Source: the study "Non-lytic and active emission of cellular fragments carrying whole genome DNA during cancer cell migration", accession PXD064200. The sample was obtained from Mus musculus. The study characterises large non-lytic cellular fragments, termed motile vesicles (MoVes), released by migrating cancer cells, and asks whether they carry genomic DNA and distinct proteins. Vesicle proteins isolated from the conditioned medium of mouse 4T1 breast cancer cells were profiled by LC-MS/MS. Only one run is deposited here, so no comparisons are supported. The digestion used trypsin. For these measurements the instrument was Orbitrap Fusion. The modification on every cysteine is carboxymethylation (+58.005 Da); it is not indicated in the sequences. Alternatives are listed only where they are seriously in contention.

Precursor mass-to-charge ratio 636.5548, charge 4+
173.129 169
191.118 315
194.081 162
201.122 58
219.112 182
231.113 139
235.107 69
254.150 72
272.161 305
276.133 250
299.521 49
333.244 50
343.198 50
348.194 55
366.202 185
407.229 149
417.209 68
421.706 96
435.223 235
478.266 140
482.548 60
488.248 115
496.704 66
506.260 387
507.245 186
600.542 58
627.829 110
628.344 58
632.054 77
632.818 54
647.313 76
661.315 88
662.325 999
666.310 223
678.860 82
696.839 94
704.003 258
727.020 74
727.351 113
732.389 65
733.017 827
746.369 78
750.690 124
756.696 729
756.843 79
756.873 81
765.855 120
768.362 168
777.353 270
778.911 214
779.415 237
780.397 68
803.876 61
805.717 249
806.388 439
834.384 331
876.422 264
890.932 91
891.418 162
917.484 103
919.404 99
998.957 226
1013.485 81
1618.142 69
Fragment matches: y5 662.325, y18^3+ 733.017, y19^3+ 756.696, b15^2+ 834.384, int. AF-CO 191.118, int. ASL 272.161, y6 777.353, y7 876.422, y17^3+ 704.003, b3 276.133, y20^3+ 805.717, y16^2+ 998.957, y16^3+ 666.310, y8^2+ 507.245, int. AF 219.112, int. SL-CO 173.129, b14^2+ 765.855, y10^2+ 627.829, y14^2+ 890.932, y8 1013.485, b14-H2O^2+ 756.873, y12-H2O^2+ 756.843, prec-H2O^4+ 632.054, int. ASL-H2O 254.150, int. SL 201.122
Interpretation: GAFASLSELHCDKLHVDPENFR
How sure: 99%
Mass error: -0.4 ppm
Intensity explained: 58%
Bond coverage: 11 of 21
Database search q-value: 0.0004
Order not fixed by the main ion series: G1-A2, S7-E8, L9-D12, K13-L14, P18-R22